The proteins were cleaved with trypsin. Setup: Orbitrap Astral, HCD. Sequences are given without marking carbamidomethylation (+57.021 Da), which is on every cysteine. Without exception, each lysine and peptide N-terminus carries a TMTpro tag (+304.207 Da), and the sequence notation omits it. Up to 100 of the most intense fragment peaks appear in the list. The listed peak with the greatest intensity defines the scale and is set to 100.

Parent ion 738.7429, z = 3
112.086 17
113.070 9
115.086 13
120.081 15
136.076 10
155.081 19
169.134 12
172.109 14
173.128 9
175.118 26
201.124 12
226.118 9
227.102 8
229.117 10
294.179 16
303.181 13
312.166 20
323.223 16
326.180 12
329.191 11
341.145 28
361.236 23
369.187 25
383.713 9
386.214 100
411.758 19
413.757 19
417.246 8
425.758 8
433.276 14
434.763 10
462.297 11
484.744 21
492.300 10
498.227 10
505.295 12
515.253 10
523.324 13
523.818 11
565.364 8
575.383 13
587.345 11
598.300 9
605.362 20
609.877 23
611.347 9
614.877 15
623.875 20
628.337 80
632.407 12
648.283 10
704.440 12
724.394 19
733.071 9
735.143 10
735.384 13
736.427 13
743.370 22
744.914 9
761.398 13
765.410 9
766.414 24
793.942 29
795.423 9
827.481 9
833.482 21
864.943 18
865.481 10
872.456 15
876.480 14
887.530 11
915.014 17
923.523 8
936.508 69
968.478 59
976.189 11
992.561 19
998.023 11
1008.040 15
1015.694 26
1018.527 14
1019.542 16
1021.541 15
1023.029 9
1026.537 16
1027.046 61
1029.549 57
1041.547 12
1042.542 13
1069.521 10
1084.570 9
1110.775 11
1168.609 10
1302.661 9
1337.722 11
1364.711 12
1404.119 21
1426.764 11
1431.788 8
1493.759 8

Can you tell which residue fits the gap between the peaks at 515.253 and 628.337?
The distance between the peaks is 113.084, which fits the residue mass of leucine or isoleucine (L/I), 113.084.

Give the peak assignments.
{"175.118": "y1 +R", "329.191": "y3 +PG", "386.214": "y4 +G", "515.253": "y5 +E", "628.337": "y6 +L", "743.370": "y7 +D", "968.478": "y9 +PQ", "484.744": "y9(2+)", "1069.521": "y10 +T", "1364.711": "y13 +PVV", "1493.759": "y14 +E", "565.364": "b2 +FL", "361.236": "b3(2+) +R", "425.758": "b4(2+) +E", "523.818": "b6(2+) +PV", "623.875": "b8(2+) +VT", "736.427": "b10(2+) +PQ", "793.942": "b11(2+) +D", "915.014": "b13(2+) +LE", "312.166": "y3-17", "369.187": "y4-17", "498.227": "y5-17", "704.440": "b3-17", "833.482": "b4-17", "417.246": "b4-17(2+)", "614.877": "b8-18(2+)", "733.071": "precursor-17(3+)", "341.145": "PQD internal", "112.086": "Imm-R-17", "120.081": "Imm-F"}

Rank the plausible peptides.
FLREPVVTPQDLEGPGR (very strong)